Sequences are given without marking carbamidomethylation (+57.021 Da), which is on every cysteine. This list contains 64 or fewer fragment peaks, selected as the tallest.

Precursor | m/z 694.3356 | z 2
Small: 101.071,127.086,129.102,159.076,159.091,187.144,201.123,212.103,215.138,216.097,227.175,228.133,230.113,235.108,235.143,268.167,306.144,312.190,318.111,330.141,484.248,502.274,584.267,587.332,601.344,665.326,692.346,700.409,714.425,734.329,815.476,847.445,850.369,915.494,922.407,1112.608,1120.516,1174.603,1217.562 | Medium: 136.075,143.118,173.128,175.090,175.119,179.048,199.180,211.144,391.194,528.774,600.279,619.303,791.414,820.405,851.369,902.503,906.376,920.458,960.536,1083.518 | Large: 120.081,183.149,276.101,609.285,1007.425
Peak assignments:
175.119 y(1)
391.194 y(3)
619.303 y(5)
734.329 y(6)
906.376 y(8)
1007.425 y(9)
1120.516 y(10)
1217.562 y(11)
609.285 y(11)^2+
268.167 b(3)
600.279 y(11)-H2O^2+
143.118 a(2)
312.190 PLT internal
Match: GIPLTGDDIDTDR 99%
Theoretical neutral mass: 1386.6627 Da
Mass error: -4.4 ppm
Bonds covered: 8 of 12
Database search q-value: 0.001
Neutral mass: 1386.657 Da
Residues whose order the peaks leave open: G1-I2, G6-D7, I9-D10, T11-D12
Likely co-fragmented peptide: ITSNASTIVANAAR, 2+, precursor 694.88. Ions: b(2) 215.138, y(5) 502.274, y(6) 601.344, y(7) 714.425, y(8) 815.476, y(9) 902.503

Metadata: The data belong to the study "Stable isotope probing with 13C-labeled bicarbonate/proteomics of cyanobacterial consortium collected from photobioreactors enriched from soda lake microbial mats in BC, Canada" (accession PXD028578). Organism of origin: Phormidium sp. OSCR. Protease for the digest: trypsin. The fragmentation method was HCD, and the measurements were made on Q Exactive.